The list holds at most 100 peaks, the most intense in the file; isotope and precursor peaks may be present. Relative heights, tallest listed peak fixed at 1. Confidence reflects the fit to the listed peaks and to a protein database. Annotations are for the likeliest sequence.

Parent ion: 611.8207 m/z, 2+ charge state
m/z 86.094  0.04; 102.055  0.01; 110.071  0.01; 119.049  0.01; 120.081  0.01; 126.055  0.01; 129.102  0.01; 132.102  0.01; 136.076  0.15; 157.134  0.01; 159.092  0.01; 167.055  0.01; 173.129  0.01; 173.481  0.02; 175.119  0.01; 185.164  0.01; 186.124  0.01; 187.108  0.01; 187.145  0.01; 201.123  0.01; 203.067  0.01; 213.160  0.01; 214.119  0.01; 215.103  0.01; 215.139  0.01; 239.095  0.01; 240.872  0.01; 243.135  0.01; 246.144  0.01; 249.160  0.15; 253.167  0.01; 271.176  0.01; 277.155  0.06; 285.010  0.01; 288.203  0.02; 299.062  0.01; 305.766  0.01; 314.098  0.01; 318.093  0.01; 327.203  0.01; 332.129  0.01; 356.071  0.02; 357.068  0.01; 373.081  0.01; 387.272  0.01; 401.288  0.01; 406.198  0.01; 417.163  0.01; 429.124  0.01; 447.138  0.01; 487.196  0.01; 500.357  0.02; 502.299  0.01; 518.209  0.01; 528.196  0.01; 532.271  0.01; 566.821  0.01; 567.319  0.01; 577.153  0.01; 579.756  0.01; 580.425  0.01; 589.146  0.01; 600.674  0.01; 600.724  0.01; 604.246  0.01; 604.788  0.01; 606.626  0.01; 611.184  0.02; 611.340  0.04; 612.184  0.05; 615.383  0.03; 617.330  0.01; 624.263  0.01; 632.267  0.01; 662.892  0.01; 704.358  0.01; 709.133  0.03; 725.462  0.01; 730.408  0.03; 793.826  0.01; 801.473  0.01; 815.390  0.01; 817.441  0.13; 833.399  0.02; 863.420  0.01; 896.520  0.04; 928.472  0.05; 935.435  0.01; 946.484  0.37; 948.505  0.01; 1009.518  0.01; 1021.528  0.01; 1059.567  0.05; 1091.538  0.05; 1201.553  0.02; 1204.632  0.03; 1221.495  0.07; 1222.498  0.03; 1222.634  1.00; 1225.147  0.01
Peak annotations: 102.055 (immonium E), 132.102 (y1), 136.076 (immonium Y), 185.164 (internal VL-28), 187.108 (internal DV-28), 203.067 (internal SD), 213.160 (internal VL), 215.103 (internal DV), 215.139 (internal LE-28), 243.135 (internal LE), 249.160 (a2), 271.176 (y2-17), 277.155 (b2), 288.203 (y2), 318.093 (internal SDD), 401.288 (y3), 406.198 (b3), 417.163 (internal SDDV), 447.138 (internal ESDD), 500.357 (y4), 615.383 (y5), 730.408 (y6), 817.441 (y7), 928.472 (y8-18), 935.435 (b8), 946.484 (y8), 1059.567 (y9), 1091.538 (b9), 1222.634 (p)
Peptide call: YLESDDVLRL
Reliability: confident, 99%
Modified residues: none | Precursor error: +2.2 ppm | Protein match: Transmembrane protein 131-like (TMEM131L, A2VDJ0) | Residues: 249-258 | Species: Homo sapiens

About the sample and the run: Source species: Homo sapiens. The peptides were measured without protease digestion. Acquired on Orbitrap Fusion.